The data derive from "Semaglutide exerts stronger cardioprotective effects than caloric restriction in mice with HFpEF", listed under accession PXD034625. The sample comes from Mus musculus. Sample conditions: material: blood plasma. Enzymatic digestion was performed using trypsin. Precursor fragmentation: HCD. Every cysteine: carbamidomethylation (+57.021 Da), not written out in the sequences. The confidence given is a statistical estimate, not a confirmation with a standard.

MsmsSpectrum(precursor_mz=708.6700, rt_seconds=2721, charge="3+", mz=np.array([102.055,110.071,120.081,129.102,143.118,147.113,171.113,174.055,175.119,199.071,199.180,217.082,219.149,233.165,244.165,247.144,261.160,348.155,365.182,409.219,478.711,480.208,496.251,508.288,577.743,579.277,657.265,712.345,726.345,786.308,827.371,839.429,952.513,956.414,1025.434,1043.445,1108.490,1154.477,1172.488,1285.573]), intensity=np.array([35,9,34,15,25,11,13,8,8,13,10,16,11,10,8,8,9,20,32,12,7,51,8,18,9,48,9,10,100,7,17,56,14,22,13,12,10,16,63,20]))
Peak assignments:
726.345,y5
1172.488,b11
839.429,y6
480.208,y3
579.277,y4
102.055,immonium E
120.081,immonium F
365.182,y2
143.118,a2
956.414,b9
1285.573,b12
348.155,y2-NH3
508.288,b5
827.371,b8
217.082,int(ES)
1154.477,b11-H2O
129.102,y1-H2O
952.513,y7
1025.434,b10-H2O
171.113,b2
199.071,int(ES-H2O)
409.219,b4
1043.445,b10
147.113,y1
219.149,int(FV-CO)
712.345,b7
233.165,int(IF-CO)
1108.490,b11-CH4SO
577.743,b11-H2O++
110.071,immonium H
261.160,int(IF)
244.165,a3
247.144,int(FV)
478.711,b9++
Proposed sequence: AVTHVGM[Oxidation]DESEIIFVDW[Dioxidation]K
Certainty: probable
Mods: oxidation on M7 and dioxidation on W17; Calculated mass: 2122.9881 Da; Error: +0.0 ppm; Bond coverage: 14 of 17; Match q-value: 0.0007; Order not fixed by the main ion series: A1-V2, T3-H4, G6-M7